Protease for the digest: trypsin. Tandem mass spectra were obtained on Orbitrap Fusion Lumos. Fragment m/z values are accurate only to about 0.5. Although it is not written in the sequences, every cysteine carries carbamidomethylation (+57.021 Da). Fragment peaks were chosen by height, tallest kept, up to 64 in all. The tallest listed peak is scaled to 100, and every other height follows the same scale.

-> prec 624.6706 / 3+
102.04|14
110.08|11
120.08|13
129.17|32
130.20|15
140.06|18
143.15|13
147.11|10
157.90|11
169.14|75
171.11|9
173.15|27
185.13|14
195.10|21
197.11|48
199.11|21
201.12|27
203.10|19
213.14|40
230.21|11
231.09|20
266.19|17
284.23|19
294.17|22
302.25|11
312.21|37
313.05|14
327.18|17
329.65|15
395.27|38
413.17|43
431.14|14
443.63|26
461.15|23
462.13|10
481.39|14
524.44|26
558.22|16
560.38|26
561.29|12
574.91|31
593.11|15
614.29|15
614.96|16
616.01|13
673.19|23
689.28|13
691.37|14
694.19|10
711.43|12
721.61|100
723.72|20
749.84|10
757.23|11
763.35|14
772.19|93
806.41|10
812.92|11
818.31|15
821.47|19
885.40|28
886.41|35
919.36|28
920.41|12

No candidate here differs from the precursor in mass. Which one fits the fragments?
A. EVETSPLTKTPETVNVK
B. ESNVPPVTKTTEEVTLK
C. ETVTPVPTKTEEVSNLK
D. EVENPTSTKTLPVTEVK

Best fit: C

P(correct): 99%
Fragment annotation: y13++ (721.61) | y14++ (772.19) | b8++ (413.17) | y1-H2O (129.17) | y10++ (574.91) | y8 (919.36) | y9++ (524.44) | y5 (560.38) | y12++ (673.19) | y4 (461.15) | b2 (231.09) | a2 (203.10) | y15++ (821.47) | y7 (818.31) | a1 (102.04) | b4 (431.14) | y6 (689.28) | y8 M+1 (920.41) | y5 M+1 (561.29) | y1 (147.11) | b14++ (749.84)